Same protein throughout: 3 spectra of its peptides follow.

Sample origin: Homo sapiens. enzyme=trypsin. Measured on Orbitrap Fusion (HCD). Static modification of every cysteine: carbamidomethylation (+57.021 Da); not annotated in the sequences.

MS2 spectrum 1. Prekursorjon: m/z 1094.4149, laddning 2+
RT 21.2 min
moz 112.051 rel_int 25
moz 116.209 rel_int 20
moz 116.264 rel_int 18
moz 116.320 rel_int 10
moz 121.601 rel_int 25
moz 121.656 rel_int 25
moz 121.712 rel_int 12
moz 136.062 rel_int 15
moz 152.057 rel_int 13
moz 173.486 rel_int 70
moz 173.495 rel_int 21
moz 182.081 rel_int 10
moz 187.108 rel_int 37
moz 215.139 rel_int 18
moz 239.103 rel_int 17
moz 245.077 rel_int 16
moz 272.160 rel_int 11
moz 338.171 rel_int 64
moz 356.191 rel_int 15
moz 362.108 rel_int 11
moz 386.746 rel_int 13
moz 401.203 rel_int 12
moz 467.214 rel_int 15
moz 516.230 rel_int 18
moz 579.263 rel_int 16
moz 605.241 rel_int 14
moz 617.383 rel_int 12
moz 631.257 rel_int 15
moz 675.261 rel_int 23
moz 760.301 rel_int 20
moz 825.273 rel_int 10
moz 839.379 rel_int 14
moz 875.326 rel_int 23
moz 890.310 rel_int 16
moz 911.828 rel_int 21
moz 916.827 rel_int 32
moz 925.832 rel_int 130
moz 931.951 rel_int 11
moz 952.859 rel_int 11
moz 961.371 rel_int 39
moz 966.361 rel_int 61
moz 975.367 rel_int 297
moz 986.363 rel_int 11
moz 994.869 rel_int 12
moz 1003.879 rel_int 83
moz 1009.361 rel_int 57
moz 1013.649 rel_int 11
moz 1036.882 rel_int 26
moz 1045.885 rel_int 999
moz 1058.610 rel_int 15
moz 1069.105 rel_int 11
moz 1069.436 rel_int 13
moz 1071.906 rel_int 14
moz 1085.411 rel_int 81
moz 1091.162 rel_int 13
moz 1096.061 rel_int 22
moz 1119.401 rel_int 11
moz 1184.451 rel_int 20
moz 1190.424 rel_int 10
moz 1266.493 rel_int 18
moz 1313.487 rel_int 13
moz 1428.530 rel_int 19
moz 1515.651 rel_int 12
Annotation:
- y1 +Y, 182.081
- y2 +G, 239.103
- y3 +V, 338.171
- y4 +E, 467.214
- y7 +KED, 839.379
- y9 +DD, 1069.436
- y10 +D, 1184.451
- y12 +DE, 1428.530
- y17++, 1009.361
- b3 +AVT, 272.160
- b4 +E, 401.203
- b5 +D, 516.230
- b6 +D, 631.257
- b7 +E, 760.301
- b8 +D, 875.326
- b10 +ED, 1119.401
- b16++, 925.832
- b17++ +V, 975.367
- b18++ +G, 1003.879
- b9-H2O, 986.363
- b16-H2O++, 916.827
- b17-H2O++, 966.361
- b18-H2O++, 994.869
- parent-H2O++, 1085.411
Suggested sequence: AVTEDDEDEDDDKEDEVGY 99%

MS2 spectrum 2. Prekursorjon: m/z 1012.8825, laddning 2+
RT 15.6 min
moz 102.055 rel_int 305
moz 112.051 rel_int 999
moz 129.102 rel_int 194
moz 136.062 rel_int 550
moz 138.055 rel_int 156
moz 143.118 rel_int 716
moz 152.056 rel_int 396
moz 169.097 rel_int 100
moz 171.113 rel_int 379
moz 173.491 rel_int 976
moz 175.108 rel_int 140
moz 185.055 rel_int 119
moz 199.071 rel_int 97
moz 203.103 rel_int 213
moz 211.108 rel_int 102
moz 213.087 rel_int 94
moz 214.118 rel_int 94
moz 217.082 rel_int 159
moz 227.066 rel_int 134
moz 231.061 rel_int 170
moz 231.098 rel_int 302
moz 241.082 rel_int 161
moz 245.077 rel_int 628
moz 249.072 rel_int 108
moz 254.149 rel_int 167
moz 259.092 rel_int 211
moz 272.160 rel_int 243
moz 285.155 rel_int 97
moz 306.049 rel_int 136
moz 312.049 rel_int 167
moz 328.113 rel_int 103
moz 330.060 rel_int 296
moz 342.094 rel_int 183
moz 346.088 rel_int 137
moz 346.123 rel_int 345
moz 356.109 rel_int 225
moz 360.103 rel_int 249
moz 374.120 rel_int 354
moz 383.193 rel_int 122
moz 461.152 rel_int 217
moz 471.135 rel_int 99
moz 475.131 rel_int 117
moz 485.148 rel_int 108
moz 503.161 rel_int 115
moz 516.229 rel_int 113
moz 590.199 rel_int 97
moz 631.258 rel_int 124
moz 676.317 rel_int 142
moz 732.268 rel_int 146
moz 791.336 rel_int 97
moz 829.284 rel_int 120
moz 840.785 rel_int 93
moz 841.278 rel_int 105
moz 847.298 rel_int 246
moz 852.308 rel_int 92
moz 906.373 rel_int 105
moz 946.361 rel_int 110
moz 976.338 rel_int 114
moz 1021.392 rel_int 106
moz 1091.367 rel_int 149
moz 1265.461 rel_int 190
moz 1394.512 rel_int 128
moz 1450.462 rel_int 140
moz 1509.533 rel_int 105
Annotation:
- y2 +VG, 175.108
- y6, 676.317
- y7 +D, 791.336
- y8 +D, 906.373
- y9 +D, 1021.392
- y11 +DE, 1265.461
- y12 +E, 1394.512
- y13 +D, 1509.533
- b2 +AV, 171.113
- b3 +T, 272.160
- b5 +ED, 516.229
- b6 +D, 631.258
- b3-H2O, 254.149
- b4-H2O, 383.193
- b15-H2O++, 852.308
- a2, 143.118
- int. TED-H2O, 328.113
- int. EDD-H2O, 342.094
- int. DDD, 346.088
- int. TED, 346.123
- int. EDE-H2O, 356.109
- int. EDD, 360.103
- int. EDE, 374.120
- int. TEDD, 461.152
- int. DDED, 475.131
- Imm-E, 102.055
Suggested sequence: AVTEDDEDEDDDKEDEVG 99%

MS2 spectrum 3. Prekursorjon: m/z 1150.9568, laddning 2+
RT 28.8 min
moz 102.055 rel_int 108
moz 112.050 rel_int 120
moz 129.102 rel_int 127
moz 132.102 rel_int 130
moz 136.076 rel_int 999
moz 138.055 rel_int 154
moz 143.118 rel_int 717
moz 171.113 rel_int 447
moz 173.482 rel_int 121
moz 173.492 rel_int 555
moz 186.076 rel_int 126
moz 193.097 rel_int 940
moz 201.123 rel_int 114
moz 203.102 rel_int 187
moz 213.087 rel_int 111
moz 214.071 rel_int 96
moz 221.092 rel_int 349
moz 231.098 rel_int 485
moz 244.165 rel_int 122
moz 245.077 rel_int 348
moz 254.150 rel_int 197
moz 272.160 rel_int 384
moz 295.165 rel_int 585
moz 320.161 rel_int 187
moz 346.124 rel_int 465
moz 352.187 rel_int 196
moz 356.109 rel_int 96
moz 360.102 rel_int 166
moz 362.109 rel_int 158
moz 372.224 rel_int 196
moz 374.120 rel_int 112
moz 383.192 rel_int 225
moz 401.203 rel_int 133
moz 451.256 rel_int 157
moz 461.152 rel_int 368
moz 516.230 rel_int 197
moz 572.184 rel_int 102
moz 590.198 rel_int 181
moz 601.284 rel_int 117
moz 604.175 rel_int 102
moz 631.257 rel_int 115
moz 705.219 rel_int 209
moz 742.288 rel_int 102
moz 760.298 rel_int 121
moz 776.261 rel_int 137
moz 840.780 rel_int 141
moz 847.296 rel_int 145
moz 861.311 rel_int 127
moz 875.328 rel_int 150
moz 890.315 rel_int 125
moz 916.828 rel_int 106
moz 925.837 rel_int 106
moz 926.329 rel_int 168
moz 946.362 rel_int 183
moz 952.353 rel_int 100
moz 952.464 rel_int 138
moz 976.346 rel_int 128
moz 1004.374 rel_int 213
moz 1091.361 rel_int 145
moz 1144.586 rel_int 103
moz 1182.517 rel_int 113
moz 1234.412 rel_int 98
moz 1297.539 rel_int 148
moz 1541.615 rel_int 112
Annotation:
- y1 +I, 132.102
- y2 +Y, 295.165
- y3 +G, 352.187
- y4 +V, 451.256
- y8, 952.464
- y10 +DD, 1182.517
- y11 +D, 1297.539
- y13 +DE, 1541.615
- b2 +AV, 171.113
- b3 +T, 272.160
- b4 +E, 401.203
- b5 +D, 516.230
- b6 +D, 631.257
- b7 +E, 760.298
- b8 +D, 875.328
- b9 +E, 1004.374
- b11 +DD, 1234.412
- b15++, 861.311
- b16++ +E, 925.837
- b3-H2O, 254.150
- b4-H2O, 383.192
- b7-H2O, 742.288
- b16-H2O++, 916.828
- a2, 143.118
- a3, 244.165
- int. GY-CO, 193.097
- int. VT, 201.123
- int. TE-CO, 203.102
- int. TE-H2O, 213.087
- int. GY, 221.092
- int. TE, 231.098
- int. ED, 245.077
- int. VGY, 320.161
- int. TED, 346.124
- int. EDE-H2O, 356.109
- int. EDD, 360.102
- int. EDE, 374.120
- int. TEDD, 461.152
- Imm-E, 102.055
- Imm-Y, 136.076
Suggested sequence: AVTEDDEDEDDDKEDEVGYI 99%

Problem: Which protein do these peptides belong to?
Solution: Testican-1 (SPOCK1, Q08629).

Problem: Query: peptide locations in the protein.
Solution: AVTEDDEDEDDDKEDEVG (419-436), AVTEDDEDEDDDKEDEVGY (419-437), AVTEDDEDEDDDKEDEVGYI (419-438).

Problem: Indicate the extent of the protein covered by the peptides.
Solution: Of the 439 residues in the protein, the peptides cover 20, or 5%.